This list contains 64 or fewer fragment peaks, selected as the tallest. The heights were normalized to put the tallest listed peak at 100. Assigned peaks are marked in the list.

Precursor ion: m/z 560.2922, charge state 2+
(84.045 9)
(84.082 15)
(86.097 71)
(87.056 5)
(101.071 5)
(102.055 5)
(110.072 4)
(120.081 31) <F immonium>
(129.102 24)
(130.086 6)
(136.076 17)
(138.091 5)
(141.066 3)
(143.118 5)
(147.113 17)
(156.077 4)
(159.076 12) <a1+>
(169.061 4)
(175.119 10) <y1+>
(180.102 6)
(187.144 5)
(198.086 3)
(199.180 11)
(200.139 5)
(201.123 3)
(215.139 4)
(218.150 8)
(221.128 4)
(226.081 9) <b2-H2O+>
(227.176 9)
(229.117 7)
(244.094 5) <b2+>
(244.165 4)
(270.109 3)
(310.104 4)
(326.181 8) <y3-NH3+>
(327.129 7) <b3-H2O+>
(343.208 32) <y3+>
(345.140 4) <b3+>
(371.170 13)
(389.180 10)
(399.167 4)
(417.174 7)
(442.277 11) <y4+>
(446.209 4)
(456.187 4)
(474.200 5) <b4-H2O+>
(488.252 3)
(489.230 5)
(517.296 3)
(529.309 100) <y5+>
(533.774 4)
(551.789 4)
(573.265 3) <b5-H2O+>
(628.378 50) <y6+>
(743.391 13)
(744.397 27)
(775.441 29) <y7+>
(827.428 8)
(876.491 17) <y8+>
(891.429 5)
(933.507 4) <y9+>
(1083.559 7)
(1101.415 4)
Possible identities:
  E(cam)GTFVSVPAR | 0.75
  (cam)-EGTFVSVPAR | 0.15
Localization is not certain.
Neutral mass: 1118.570 Da

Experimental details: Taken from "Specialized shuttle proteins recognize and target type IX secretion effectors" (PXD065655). Species of origin: Flavobacterium johnsoniae. Experimental condition: strain: CJ1827 (streptomycin-resistant derivative of ATCC 17061); material: cell lysate; medium: Casitone Yeast Extract (CYE); extract: anti-GFP co-immunoprecipitation after DSSO cross-linking. The peptides result from digestion with trypsin. Measured on Q Exactive Plus. Processing: isotope clusters collapsed and converted to charge 1; other peaks left as measured.